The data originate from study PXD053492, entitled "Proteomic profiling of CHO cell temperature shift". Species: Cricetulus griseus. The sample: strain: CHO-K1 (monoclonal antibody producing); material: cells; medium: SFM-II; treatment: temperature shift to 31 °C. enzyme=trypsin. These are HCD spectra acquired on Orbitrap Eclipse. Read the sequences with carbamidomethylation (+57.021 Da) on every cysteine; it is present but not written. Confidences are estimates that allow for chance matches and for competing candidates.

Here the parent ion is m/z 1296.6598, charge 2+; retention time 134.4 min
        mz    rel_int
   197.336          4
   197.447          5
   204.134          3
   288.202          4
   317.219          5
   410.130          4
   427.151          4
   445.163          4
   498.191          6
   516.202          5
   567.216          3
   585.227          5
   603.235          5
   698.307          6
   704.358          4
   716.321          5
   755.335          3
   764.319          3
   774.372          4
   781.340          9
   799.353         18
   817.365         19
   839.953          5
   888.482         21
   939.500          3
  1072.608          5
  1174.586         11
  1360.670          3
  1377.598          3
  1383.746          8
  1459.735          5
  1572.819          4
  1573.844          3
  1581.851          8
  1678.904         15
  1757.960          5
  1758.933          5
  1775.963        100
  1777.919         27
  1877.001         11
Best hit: SGQGDASLTPPPTPVDLELDWVLGK
Probability: 0.90
Runners-up: -
Formula: C116H182N28O39; Theoretical neutral mass: 2591.3119 Da; Share of listed intensity explained: 73%; Backbone bonds with an ion: 11 of 24; Measured neutral mass: 2591.305 Da
Peak identities:
* 204.134 = y2
* 317.219 = y3
* 427.151 = b5-H2O
* 445.163 = b5
* 498.191 = b6-H2O
* 516.202 = b6
* 585.227 = b7-H2O
* 603.235 = b7
* 698.307 = b8-H2O
* 716.321 = b8
* 799.353 = b9-H2O
* 817.365 = b9
* 839.953 = y15²⁺
* 888.482 = y16²⁺
* 1072.608 = y9
* 1383.746 = y12
* 1581.851 = y14
* 1678.904 = y15
* 1757.960 = y16-H2O
* 1758.933 = y16-NH3
* 1775.963 = y16
* 1877.001 = y17